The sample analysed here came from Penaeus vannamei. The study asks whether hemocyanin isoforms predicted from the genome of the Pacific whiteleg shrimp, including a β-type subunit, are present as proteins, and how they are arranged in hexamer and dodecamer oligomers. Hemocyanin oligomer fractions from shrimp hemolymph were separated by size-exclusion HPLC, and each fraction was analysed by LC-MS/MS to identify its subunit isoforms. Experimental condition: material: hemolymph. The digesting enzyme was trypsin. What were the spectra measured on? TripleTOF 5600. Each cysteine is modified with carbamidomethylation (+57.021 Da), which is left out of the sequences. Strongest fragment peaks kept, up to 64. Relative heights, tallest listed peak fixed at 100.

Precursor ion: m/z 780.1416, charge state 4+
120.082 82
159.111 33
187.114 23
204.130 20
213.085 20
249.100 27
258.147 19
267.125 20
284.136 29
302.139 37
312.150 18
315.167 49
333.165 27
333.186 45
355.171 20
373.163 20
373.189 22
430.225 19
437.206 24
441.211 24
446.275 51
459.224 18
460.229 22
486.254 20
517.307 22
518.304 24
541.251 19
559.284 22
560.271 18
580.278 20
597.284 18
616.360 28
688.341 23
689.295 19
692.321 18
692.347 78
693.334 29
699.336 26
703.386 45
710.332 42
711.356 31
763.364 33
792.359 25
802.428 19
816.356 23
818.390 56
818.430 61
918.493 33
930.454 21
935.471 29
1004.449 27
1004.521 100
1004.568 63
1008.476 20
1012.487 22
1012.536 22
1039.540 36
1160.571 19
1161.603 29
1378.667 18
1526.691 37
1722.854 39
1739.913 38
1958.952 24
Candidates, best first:
1. EHKDSLPPYTVEELTFAGVSVDSVAIEGK (0.90)
Calculated monoisotopic mass: 3116.5554 Da
Error: -5.8 ppm
Species: Penaeus vannamei
Neutral mass: 3116.537 Da
Assigned peaks: 120.082 is Imm-F, 187.114 is y2-NH3, 204.130 is y2, 249.100 is b2-H2O, 258.147 is int. SVA, 302.139 is int. SVD, 315.167 is y3-H2O, 333.186 is y3, 446.275 is y4, 459.224 is int. PPYT, 517.307 is y5, 597.284 is b5, 616.360 is y6, 692.347 is b6-H2O, 693.334 is b6-NH3, 703.386 is y7, 710.332 is b6, 763.364 is b13 2+, 818.430 is y8, 935.471 is b16-NH3 2+, 1004.521 is y10, 1160.571 is y12, 1378.667 is y14, 1722.854 is b15-NH3, 1739.913 is b15